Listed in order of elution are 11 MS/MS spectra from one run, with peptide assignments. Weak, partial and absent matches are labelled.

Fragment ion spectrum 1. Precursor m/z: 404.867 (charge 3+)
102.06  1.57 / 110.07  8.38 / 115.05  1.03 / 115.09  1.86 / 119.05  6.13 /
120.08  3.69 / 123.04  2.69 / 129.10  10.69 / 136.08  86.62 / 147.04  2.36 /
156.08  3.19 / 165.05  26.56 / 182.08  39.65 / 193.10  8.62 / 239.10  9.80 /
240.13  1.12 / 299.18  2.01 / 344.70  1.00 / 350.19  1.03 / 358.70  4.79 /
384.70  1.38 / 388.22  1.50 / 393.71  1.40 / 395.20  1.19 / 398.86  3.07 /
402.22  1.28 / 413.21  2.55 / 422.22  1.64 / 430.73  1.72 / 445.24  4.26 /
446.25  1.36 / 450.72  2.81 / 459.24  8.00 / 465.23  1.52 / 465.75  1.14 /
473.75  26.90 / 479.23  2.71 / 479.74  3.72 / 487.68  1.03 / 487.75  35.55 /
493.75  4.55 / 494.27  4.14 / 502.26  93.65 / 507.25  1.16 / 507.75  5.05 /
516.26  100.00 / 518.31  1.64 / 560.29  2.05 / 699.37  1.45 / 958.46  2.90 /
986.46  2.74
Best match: R[Dimethyl]GGFNRSGGGGY
Estimated confidence: 0.85
Alternative assignments: something unlisted 0.15
Modifications: dimethylation on R1; Elemental formula: C51H77N19O16; Calculated monoisotopic mass: 1211.5796 Da; Intensity explained: 58%; Protein match: Heterogeneous nuclear ribonucleoprotein U-like protein 1 (HNRNPUL1, Q9BUJ2); Neutral mass: 1211.579 Da; Residues whose order the peaks leave open: R1-G3
Ions assigned:
internal-GG: 115.05
imm F: 120.08
imm Y: 136.08
y1: 182.08
y2: 239.10
b3: 299.18
b6-NH3 2+: 350.19
b6 2+: 358.70
b7-NH3 2+: 393.71
precursor-H2O 3+: 398.86
b7 2+: 402.22
b8-NH3 2+: 422.22
b8 2+: 430.73
b4: 446.25
b9-NH3 2+: 450.72
b9 2+: 459.24
b10-NH3 2+: 479.23
b10 2+: 487.75
b11-H2O 2+: 507.25
b11-NH3 2+: 507.75
b11 2+: 516.26
b5: 560.29
b6-NH3: 699.37

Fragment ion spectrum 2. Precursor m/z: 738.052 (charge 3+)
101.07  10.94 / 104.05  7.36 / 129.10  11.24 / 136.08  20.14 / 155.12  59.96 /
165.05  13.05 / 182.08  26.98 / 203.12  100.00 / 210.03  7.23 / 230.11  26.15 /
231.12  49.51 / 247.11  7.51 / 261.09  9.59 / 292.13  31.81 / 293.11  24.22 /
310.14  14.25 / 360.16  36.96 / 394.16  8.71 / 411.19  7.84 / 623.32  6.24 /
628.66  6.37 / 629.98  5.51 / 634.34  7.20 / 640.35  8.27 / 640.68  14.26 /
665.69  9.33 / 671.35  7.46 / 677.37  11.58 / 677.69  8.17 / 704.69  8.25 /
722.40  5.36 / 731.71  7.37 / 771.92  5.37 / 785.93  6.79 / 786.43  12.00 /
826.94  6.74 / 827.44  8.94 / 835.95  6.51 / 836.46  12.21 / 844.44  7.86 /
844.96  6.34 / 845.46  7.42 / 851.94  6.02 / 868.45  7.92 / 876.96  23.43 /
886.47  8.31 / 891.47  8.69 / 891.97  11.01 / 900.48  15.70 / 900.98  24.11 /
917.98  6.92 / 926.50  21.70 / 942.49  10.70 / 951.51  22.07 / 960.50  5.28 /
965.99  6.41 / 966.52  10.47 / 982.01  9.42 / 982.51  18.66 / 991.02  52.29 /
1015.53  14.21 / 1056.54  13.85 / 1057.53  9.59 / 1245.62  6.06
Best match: VMEVTNKTRADVKGGTLTQY at M+1
Estimated confidence: 0.90
Alternative assignments: none
Modifications: none; Elemental formula: C94H159N27O32S; Calculated monoisotopic mass: 2210.1365 Da; Intensity explained: 68%; Protein match: UTP--glucose-1-phosphate uridylyltransferase (UGP2, Q16851); Neutral mass: 2211.134 Da (M+1 peak); Residues whose order the peaks leave open: T5-D11, V12-T16
Ions assigned:
imm Q: 101.07
imm M: 104.05
imm Y: 136.08
y1: 182.08
a2: 203.12
internal-TQ: 230.11
b2: 231.12
internal-ME: 261.09
y2-H2O: 292.13
y2-NH3: 293.11
y2: 310.14
b3: 360.16
y3-NH3: 394.16
y3: 411.19
b11 2+: 623.32
y19 3+: 704.69
precursor-H2O 3+: 731.71
b16 2+: 844.44
y16-NH3 2+: 868.45
y16 2+: 876.96
b17-H2O 2+: 891.97
b17 2+: 900.98
y17-NH3 2+: 917.98
y17 2+: 926.50
b18-H2O 2+: 942.49
b18 2+: 951.51
y9: 966.52
y18-H2O 2+: 982.01
y18-NH3 2+: 982.51
y18 2+: 991.02
b19 2+: 1015.53
y19 2+: 1056.54
b11: 1245.62

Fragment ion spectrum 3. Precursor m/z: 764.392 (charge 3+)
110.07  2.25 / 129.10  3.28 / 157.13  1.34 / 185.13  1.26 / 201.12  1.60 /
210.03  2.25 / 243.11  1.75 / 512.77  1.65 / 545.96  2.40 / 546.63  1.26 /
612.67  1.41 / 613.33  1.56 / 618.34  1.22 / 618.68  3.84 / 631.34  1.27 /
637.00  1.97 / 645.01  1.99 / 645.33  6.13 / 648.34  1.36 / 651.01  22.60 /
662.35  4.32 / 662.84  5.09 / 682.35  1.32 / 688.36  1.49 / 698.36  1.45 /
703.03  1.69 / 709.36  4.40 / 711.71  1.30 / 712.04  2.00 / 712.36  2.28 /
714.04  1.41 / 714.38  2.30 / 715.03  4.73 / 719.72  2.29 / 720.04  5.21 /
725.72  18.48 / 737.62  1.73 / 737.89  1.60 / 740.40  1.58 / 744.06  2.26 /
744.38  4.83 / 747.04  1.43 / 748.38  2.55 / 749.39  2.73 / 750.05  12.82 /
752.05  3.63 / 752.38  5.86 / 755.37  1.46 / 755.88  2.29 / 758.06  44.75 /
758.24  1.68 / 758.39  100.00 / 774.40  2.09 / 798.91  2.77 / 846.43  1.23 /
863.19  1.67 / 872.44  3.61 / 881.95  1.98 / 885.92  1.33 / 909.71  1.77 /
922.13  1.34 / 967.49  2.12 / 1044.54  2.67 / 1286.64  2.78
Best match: unassigned
Neutral mass: 2290.154 Da

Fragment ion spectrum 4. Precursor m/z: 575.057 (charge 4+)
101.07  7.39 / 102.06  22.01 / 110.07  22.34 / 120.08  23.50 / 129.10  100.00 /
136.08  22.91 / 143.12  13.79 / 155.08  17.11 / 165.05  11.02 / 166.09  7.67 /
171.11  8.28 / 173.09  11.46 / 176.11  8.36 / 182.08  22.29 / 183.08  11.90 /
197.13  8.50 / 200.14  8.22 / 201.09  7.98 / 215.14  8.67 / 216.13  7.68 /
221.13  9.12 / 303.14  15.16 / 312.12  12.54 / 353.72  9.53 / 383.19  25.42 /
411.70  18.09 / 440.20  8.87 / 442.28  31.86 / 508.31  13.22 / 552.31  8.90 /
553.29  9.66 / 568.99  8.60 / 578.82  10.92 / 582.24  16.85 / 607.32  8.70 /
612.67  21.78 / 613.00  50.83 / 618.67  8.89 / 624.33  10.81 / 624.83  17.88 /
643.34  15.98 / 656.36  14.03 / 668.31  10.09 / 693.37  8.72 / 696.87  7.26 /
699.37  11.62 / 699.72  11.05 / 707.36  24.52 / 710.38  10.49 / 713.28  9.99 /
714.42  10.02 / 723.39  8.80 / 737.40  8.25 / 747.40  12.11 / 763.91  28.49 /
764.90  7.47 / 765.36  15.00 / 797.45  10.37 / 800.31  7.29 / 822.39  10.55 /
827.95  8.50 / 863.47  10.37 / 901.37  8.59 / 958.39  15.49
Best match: EAELQAKIQESHPELRRVY at M+1
Estimated confidence: 0.99
Alternative assignments: none
Modifications: none; Elemental formula: C100H162N30O32; Calculated monoisotopic mass: 2295.1971 Da; Intensity explained: 31%; Protein match: Sideroflexin-1 (SFXN1, Q9H9B4); Neutral mass: 2296.199 Da (M+1 peak); Residues whose order the peaks leave open: E1-A2, S11-E14, L15-V18
Ions assigned:
imm Q: 101.07
a1: 102.06
imm H: 110.07
imm Y: 136.08
a2: 173.09
y1: 182.08
b2-H2O: 183.08
b2: 201.09
b3-H2O: 312.12
y5 2+: 353.72
y13 3+: 552.31
y9 2+: 578.82
y15 3+: 618.67
y10 2+: 643.34
y16 3+: 656.36
y17 3+: 699.37
y11 2+: 707.36
y12 2+: 763.91
y13 2+: 827.95
y14 2+: 863.47

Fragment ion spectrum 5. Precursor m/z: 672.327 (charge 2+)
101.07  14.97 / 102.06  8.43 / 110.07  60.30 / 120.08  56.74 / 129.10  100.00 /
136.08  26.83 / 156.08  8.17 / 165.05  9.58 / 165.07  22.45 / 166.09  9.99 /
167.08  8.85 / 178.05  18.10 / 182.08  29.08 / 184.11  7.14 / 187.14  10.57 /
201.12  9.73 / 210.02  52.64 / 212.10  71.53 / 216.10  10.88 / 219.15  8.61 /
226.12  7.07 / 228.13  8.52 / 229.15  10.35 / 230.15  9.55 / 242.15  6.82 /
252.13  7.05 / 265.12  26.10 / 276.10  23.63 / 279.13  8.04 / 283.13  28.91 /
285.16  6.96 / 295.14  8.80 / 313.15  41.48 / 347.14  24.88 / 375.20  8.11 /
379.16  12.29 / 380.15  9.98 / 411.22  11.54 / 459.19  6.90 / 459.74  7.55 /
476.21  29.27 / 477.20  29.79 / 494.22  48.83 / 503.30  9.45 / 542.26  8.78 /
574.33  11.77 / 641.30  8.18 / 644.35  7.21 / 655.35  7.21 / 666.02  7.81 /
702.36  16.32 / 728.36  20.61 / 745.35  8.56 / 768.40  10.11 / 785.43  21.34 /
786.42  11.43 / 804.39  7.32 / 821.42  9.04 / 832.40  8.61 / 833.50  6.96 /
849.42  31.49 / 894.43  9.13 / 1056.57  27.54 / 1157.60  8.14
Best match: M[Oxidation]QAKNLFPNTY at M+1
Estimated confidence: 0.99
Alternative assignments: none
Modifications: oxidation on M1; Elemental formula: C60H91N15O18S; Calculated monoisotopic mass: 1341.6387 Da; Intensity explained: 49%; Protein match: Choline-phosphate cytidylyltransferase A (PCYT1A, P49585); Neutral mass: 1342.639 Da (M+1 peak); Residues whose order the peaks leave open: M1-Q2, K4-N5, P8-N9
Ions assigned:
imm Q: 101.07
imm F: 120.08
imm Y: 136.08
y1: 182.08
b2-CH4SO: 212.10
y2-H2O: 265.12
b2: 276.10
y2: 283.13
b5 2+: 295.14
internal-PNT: 313.15
b3: 347.14
internal-NLF: 375.20
y3-H2O: 379.16
y3-NH3: 380.15
y4-H2O: 476.21
y4-NH3: 477.20
y4: 494.22
internal-KNLF: 503.30
b6: 702.36
b7-CH4SO: 785.43
b7-NH3: 832.40
b7: 849.42

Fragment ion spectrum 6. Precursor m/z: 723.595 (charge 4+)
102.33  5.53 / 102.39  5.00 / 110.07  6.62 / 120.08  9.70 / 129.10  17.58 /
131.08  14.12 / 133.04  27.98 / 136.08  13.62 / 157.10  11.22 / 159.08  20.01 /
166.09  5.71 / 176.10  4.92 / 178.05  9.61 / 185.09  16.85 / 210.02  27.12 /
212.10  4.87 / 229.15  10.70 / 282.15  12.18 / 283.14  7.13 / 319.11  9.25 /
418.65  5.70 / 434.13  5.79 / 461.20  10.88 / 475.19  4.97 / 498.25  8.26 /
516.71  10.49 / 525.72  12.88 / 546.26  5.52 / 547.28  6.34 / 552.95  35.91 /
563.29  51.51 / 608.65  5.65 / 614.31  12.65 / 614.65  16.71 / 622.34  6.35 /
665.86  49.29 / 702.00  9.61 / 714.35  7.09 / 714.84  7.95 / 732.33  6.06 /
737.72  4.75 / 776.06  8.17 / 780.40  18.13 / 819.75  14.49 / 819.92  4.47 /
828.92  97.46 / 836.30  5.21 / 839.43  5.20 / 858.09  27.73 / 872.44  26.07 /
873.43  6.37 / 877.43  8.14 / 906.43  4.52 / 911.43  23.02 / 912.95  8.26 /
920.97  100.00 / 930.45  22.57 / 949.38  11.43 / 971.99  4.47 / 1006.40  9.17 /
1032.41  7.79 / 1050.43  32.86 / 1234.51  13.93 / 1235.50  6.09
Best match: TGC[Carbamidomethyl]DMDRLTPSPNDSPRSQIVPGARY at M+1
Estimated confidence: 0.99
Alternative assignments: none
Modifications: carbamidomethylation on C3; Elemental formula: C119H192N38O42S2; Calculated monoisotopic mass: 2889.3498 Da; Intensity explained: 77%; Protein match: T-box brain protein 1 (TBR1, Q16650); Neutral mass: 2890.351 Da (M+1 peak); Residues whose order the peaks leave open: N13-D14, P16-V21, P22-Y26
Ions assigned:
a2: 131.08
imm C(cam): 133.04
imm Y: 136.08
internal-PS-CO: 157.10
b2: 159.08
internal-PS: 185.09
internal-PN: 212.10
y5 2+: 282.15
b3: 319.11
b7 2+: 418.65
b4: 434.13
b8 2+: 475.19
b9-H2O 2+: 516.71
b9 2+: 525.72
y5-NH3: 546.26
y15 3+: 552.95
y5: 563.29
y17 3+: 614.31
y17 3+ iso1: 614.65
y11 2+: 622.34
y12 2+: 665.86
y20 3+: 737.72
y21 3+: 776.06
y14 2+: 780.40
y22 3+: 819.75
y15-H2O 2+: 819.92
y15 2+: 828.92
b7: 836.30
y23 3+: 858.09
y16 2+: 872.44
y24 3+: 911.43
y17 2+: 920.97
y25 3+: 930.45
b8: 949.38
b9-H2O: 1032.41
b9: 1050.43
b11: 1234.51

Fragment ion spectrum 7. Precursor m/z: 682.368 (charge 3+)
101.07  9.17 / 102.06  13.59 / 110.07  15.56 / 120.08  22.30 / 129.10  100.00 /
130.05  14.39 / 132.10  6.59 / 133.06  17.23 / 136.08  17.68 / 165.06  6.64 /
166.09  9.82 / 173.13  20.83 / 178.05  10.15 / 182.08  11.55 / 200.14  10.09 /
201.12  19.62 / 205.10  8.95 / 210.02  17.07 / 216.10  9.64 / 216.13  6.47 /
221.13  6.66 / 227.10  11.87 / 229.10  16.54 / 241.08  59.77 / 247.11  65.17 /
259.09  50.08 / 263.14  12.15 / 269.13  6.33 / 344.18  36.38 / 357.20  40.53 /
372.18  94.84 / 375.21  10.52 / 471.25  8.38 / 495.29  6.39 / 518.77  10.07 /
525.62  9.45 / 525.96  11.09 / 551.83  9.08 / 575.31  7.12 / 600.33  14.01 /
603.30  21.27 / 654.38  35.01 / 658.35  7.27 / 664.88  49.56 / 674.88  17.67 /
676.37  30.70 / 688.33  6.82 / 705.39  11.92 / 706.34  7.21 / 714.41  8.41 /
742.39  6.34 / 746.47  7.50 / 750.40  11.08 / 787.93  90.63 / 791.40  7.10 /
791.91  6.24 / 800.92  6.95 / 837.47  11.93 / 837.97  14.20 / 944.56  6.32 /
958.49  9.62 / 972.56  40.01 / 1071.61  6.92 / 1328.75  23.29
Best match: EELVKSKMALEDRPSSLL
Estimated confidence: 0.30
Alternative assignments: Q[Deamidated]ELLSRIEMLEREVSVL 0.15; something unlisted 0.55
The evidence is split between these peptides.
Neutral mass: 2044.082 Da
Ions assigned (first sequence):
a1: 102.06
y1: 132.10
b2-H2O: 241.08
b2: 259.09
a3: 344.18
b3: 372.18
b4: 471.25
precursor-H2O 3+: 676.37
y14 2+: 787.93
y15 2+: 837.47
y15 2+ iso1: 837.97

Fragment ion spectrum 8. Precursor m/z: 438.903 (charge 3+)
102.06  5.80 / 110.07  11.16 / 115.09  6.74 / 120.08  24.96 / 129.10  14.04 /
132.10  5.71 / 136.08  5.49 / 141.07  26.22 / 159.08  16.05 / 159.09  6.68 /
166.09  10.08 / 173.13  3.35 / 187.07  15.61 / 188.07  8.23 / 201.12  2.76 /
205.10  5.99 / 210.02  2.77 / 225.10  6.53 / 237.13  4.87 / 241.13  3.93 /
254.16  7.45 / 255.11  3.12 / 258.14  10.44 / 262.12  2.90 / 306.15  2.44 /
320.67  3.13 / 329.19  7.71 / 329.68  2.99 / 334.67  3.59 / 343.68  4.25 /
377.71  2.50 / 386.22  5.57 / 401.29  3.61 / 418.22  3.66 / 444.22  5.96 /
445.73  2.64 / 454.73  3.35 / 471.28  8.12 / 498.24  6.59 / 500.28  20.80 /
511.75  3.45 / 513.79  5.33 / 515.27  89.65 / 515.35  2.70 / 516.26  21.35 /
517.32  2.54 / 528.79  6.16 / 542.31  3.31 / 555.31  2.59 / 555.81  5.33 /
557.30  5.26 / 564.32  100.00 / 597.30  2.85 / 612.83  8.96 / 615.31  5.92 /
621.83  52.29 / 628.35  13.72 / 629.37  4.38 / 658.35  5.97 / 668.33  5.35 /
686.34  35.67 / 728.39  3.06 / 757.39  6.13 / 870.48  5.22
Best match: ADTRLELPRGW at M+1
Estimated confidence: 0.99
Alternative assignments: none
Modifications: none; Elemental formula: C58H92N18O17; Calculated monoisotopic mass: 1312.6888 Da; Intensity explained: 65%; Protein match: E3 ubiquitin-protein ligase HECW1 (HECW1, Q76N89); Neutral mass: 1313.687 Da (M+1 peak); Residues whose order the peaks leave open: none
Ions assigned:
imm E: 102.06
a2: 159.08
imm W: 159.09
b2: 187.07
y1: 205.10
internal-PR: 254.16
y4 2+: 258.14
y2: 262.12
b6-H2O 2+: 334.67
b6 2+: 343.68
y3: 418.22
b4: 444.22
y4-NH3: 498.24
internal-TRLE: 500.28
y8 2+: 513.79
y4: 515.27
y9-NH3 2+: 555.81
b5: 557.30
y9 2+: 564.32
y10-H2O 2+: 612.83
y10 2+: 621.83
y5: 628.35
a6: 658.35
b6-H2O: 668.33
b6: 686.34
y6: 757.39
y7: 870.48

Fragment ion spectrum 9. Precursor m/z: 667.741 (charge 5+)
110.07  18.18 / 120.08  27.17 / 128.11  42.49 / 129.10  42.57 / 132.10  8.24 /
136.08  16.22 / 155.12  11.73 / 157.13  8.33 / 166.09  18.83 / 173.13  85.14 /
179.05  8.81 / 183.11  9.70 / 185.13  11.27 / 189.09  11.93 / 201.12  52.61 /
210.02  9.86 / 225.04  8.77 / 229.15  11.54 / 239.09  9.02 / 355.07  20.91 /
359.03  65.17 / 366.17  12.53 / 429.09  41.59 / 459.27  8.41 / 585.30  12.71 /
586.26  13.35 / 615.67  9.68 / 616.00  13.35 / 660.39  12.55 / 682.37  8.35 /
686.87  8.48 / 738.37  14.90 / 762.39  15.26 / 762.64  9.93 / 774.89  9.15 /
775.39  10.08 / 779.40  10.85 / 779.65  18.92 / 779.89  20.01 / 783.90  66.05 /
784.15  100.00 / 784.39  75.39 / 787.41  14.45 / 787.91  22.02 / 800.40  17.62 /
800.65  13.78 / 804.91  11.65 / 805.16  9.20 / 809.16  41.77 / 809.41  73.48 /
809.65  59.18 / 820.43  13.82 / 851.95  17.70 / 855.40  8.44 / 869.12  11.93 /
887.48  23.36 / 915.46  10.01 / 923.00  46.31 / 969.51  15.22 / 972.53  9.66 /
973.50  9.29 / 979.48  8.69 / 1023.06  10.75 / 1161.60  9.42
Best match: VTSTSDHFVEGQTVAAKVTNVDEEKQRMLL at M+2
Estimated confidence: 0.85
Alternative assignments: something unlisted 0.15
Modifications: none; Elemental formula: C142H234N40O50S; Calculated monoisotopic mass: 3331.6718 Da; Intensity explained: 30%; Protein match: Protein RRP5 homolog (PDCD11, Q14690); Neutral mass: 3333.669 Da (M+2 peak); Residues whose order the peaks leave open: V1-T2, S3-H7, F8-Q12, T19-V21, D22-E23, E24-K25, Q26-L29
Ions assigned:
imm H: 110.07
imm F: 120.08
y1: 132.10
a2: 173.13
b2-H2O: 183.11
b2: 201.12
y7 2+: 459.27
y16 3+: 615.67
y16 3+ iso1: 616.00
y5: 660.39
y18 3+: 682.37
y12 2+: 738.37
y13-NH3 2+: 779.40
y13 2+: 787.91
y14 2+: 851.95
y23 3+: 869.12
y15 2+: 887.48
y16 2+: 923.00
y17 2+: 972.53
y18 2+: 1023.06
y9: 1161.60

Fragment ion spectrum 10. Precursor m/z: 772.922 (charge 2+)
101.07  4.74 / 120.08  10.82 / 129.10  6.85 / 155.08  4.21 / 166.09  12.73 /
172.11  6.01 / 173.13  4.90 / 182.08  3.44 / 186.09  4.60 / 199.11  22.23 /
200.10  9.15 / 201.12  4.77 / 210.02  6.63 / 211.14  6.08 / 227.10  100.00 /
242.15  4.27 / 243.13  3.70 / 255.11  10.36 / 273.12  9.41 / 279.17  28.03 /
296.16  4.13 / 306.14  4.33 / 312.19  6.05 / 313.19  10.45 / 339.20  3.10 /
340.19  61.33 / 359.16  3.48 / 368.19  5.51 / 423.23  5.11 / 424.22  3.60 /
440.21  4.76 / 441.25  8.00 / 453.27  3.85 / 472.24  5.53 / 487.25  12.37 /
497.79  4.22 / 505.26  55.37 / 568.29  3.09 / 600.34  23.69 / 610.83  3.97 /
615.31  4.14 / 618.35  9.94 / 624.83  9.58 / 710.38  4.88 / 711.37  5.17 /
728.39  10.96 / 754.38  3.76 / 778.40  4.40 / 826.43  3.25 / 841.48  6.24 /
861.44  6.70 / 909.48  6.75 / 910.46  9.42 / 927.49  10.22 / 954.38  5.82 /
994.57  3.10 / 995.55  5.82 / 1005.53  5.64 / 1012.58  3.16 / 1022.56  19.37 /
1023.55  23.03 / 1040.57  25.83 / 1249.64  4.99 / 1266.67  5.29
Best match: QALQKSN[Deamidated]GVLPELF
Estimated confidence: 0.85
Alternative assignments: something unlisted 0.15
Modifications: deamidation on N7; Elemental formula: C70H113N17O22; Calculated monoisotopic mass: 1543.8246 Da; Intensity explained: 77%; Protein match: Lysophospholipase-like protein 1 (LYPLAL1, Q5VWZ2); Neutral mass: 1543.829 Da; Residues whose order the peaks leave open: Q1-A2, K5-V9, P11-E12
Ions assigned:
a1: 101.07
imm F: 120.08
y1: 166.09
a2: 172.11
internal-PE-CO: 199.11
b2: 200.10
internal-LP: 211.14
internal-PE: 227.10
internal-LQ: 242.15
internal-EL: 243.13
y2: 279.17
b3-NH3: 296.16
b3: 313.19
internal-LPE: 340.19
internal-SN[Deamidated]GV: 359.16
b4-H2O: 423.23
b4-NH3: 424.22
b4: 441.25
internal-LPEL: 453.27
y4-H2O: 487.25
y4: 505.26
y5-H2O: 600.34
y5: 618.35
b12-H2O 2+: 624.83
b7-NH3: 754.38
b9-H2O: 909.48
b9-NH3: 910.46
b9: 927.49
a10: 1012.58
b10-H2O: 1022.56
b10-NH3: 1023.55
b10: 1040.57
b12-NH3: 1249.64
b12: 1266.67

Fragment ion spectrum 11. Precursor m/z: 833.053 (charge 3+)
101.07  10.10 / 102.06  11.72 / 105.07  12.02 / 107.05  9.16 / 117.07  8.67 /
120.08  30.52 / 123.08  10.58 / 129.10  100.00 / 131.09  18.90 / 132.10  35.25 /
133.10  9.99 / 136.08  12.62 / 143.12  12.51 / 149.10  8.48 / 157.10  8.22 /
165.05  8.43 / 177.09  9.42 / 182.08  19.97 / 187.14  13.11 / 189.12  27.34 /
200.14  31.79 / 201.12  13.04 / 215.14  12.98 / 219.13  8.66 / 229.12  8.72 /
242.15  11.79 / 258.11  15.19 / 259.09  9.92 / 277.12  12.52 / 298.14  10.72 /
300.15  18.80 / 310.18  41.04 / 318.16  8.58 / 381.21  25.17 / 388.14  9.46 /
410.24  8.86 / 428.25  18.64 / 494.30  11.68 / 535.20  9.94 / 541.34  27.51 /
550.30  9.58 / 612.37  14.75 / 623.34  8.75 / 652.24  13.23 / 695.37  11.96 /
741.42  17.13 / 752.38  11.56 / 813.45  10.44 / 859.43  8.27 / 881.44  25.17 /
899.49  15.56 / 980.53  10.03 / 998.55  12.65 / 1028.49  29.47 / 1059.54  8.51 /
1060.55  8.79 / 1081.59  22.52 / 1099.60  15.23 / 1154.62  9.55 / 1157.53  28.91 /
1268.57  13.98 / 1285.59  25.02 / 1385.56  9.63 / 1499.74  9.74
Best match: TKM[Oxidation]C[Carbamidomethyl]DPGMTAFEPEALGNLVEGL at M+1
Estimated confidence: 0.55
Alternative assignments: something unlisted 0.45
Neutral mass: 2496.137 Da (M+1 peak)
Ions assigned:
imm E: 102.06
imm F: 120.08
y1: 132.10
y2: 189.12
y3-H2O: 300.15
y3: 318.16
b5: 652.24
b12: 1385.56

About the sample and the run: Organism(s): Homo sapiens. Sample details: material: prefrontal cortex, sarkosyl-insoluble filament extract; clinical group: FTLD-TDP type C; extract: sarkosyl-insoluble, chymotrypsin digest; fraction: 4. The digestion used chymotrypsin. Acquisition: HCD on Q Exactive Plus.